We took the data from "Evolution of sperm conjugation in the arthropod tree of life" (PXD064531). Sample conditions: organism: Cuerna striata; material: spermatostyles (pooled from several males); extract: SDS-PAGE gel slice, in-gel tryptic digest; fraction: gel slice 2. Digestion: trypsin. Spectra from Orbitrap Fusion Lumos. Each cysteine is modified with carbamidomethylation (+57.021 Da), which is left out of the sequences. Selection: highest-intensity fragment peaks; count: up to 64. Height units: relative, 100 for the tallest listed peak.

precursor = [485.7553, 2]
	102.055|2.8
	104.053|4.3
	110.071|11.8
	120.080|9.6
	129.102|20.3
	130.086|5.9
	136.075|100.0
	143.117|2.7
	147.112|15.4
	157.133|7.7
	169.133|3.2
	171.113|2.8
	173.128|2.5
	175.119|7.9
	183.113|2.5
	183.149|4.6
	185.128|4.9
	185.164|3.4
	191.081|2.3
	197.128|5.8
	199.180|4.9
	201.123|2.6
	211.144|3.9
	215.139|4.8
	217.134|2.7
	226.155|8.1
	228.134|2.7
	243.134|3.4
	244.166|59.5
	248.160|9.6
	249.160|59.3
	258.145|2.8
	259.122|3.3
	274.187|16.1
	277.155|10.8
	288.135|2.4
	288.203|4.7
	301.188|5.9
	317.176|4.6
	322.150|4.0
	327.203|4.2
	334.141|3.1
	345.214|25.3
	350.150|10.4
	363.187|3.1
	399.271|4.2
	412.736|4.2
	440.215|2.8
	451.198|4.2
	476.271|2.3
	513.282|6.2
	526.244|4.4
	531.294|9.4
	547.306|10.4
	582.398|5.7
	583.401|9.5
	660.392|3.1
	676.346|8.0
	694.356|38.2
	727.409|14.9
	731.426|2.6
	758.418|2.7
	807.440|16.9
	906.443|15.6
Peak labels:
147.11	y1
244.17	y2
345.21	y3
531.29	y4
694.36	y5
807.44	y6
277.16	b2
440.22	b3
129.10	y1-H2O
130.09	y1-NH3
226.16	y2-H2O
327.20	y3-H2O
513.28	y4-H2O
676.35	y5-H2O
249.16	a2
288.14	int. WT
350.15	int. YW
451.20	int. YWT
136.08	Y immonium
Suggested sequence: YLYWTPK
Estimated confidence: 99%
Runners-up: none
Modifications: none | Calculated monoisotopic mass: 969.4960 Da | Error: +0.0 ppm | Cleavages seen: 6 of 6 | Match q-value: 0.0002 | Protein: Fumarylacetoacetase (g.19006, A0A1B6GHF3) | Precursor neutral mass: 969.496 Da
Probably mixed in: IGM(ox)HAPVAIALDTK, 3+, precursor 484.93. Ions: b2 171.11, y2 248.16, y3 363.19, y4 476.27, b5 526.24, y5 547.31, y6 660.39, y7 731.43